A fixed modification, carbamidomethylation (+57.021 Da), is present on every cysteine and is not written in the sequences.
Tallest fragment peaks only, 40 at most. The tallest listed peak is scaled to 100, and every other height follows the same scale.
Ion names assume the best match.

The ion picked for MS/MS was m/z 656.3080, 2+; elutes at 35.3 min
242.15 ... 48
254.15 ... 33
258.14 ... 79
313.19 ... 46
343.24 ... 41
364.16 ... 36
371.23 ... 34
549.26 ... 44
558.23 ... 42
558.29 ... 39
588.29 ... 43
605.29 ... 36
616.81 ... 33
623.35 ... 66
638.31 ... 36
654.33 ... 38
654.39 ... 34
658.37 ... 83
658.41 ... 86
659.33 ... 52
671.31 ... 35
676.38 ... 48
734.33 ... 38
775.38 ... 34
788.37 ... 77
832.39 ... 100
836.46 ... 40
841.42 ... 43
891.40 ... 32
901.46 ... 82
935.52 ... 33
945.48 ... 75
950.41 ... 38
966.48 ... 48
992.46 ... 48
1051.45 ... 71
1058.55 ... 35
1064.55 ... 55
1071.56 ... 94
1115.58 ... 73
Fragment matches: [(605.29, "y5"), (734.33, "y6 +E"), (950.41, "y8 +SE"), (1051.45, "y9 +T")]
Top candidate: FLTSEEDSDLR
Probability correct: 90%
PTMs: none
Share of listed intensity explained: 9%
Cleavages seen: 4 of 10
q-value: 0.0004
Order not shown by the fragments: F1-L2, S4-E5, D7-R11
Likely also present: IQAVIEAGVCPR (2+, m/z 656.86): b2 242.15, b3 313.19, y5 588.29, y6 659.33, y7 788.37, y8 901.46, y10 1071.56

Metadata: Taxon: Arabidopsis thaliana. The peptides result from digestion with trypsin. The instrument used was maXis.